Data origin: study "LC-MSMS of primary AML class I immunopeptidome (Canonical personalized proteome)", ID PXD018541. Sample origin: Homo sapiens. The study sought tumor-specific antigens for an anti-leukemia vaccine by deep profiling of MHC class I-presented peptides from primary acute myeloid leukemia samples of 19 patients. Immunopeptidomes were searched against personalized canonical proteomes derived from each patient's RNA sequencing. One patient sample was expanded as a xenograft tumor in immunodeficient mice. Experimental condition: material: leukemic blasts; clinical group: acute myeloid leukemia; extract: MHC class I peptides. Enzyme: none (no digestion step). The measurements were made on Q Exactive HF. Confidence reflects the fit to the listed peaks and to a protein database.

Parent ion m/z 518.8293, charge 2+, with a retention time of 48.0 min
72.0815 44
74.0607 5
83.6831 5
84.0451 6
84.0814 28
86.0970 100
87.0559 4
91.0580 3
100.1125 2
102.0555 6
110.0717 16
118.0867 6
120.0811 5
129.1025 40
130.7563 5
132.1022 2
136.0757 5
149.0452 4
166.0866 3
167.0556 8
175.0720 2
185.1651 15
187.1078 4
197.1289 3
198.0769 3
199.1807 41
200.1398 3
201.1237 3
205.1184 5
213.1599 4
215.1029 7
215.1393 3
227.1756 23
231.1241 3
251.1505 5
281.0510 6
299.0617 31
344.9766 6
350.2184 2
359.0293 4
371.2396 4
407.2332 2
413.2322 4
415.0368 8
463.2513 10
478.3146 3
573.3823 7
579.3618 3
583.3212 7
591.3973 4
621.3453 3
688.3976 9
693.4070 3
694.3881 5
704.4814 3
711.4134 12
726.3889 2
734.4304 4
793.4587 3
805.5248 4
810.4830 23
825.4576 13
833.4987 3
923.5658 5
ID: ILVKHLTNV - near certain, 99%
Error: -0.0 ppm | Share of listed intensity explained: 62% | Protein: Rho GTPase-activating protein 10 (ARHGAP10, A1A4S6) | Position in protein: 512-520 | Protein's organism: Homo sapiens | Measured neutral mass: 1035.644 Da
Matched peaks:
86.0970,L/I immonium
72.0815,V immonium
199.1807,a2
84.0814,K-17 immonium
227.1756,b2
810.4830,y7
110.0717,H immonium
185.1651,int LV-28
711.4134,y6
215.1029,y2-17
573.3823,b5-18
583.3212,y5
118.0867,y1
923.5658,y8
694.3881,y6-17
74.0607,T immonium
251.1505,int HL
87.0559,N immonium
805.5248,b7
213.1599,int LV
591.3973,b5
478.3146,int LVKH
693.4070,y6-18
704.4814,b6
793.4587,y7-17
215.1393,int LT
197.1289,int LT-18